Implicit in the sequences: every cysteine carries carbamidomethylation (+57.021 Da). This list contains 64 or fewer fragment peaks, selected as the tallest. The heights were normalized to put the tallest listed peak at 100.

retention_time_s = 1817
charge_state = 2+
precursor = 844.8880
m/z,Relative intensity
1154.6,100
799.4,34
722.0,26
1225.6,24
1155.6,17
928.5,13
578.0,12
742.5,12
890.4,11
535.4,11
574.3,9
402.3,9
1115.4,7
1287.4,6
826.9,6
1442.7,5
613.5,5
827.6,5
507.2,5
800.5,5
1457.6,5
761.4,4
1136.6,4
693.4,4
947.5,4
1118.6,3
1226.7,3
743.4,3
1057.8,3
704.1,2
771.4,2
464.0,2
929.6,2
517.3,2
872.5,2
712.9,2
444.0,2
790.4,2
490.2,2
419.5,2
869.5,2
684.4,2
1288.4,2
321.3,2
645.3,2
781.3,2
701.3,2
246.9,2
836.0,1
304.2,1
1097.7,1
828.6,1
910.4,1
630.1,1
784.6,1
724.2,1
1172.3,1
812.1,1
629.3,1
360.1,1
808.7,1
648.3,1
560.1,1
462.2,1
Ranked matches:
1. FVGCAPEEGPAGDGLGR (prob. 99%)
Modified residues: only the fixed ones
Monoisotopic mass: 1687.7624 Da
Precursor mass error: -0.6 ppm
Explained intensity: 85%
Cleavages seen: 12 of 16
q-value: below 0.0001
Protein: WSC domain-containing protein like (HYQ45_015285, A0A8I2Z8U6)
Residues: 221-237
Protein's organism: Verticillium longisporum
Measured neutral mass: 1687.761 Da
Ions assigned: 1154.6 y12; 799.4 y9; 722.0 y15++; 1225.6 y13; 1155.6 y12 isotope; 928.5 y10; 578.0 y12++; 742.5 y8; 890.4 b8; 535.4 b5; 574.3 y6; 402.3 y4; 1115.4 b11; 1287.4 b13; 1442.7 y15; 613.5 y13++; 507.2 a5; 800.5 y9 isotope; 1457.6 b15; 761.4 b7; 1136.6 y12-H2O; 693.4 y14++; 947.5 b9; 1226.7 y13 isotope; 771.4 y16++; 929.6 y10 isotope; 872.5 b8-H2O; 712.9 y15-H2O++; 1288.4 b13 isotope; 645.3 y7; 304.2 b3

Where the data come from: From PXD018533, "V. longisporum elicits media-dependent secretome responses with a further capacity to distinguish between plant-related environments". The sample originates from Verticillium longisporum. Digest: trypsin. The instrument in this experiment was LTQ Orbitrap Velos; ions were fragmented by CID. MS2 resolution: low (0.5 m/z tolerance).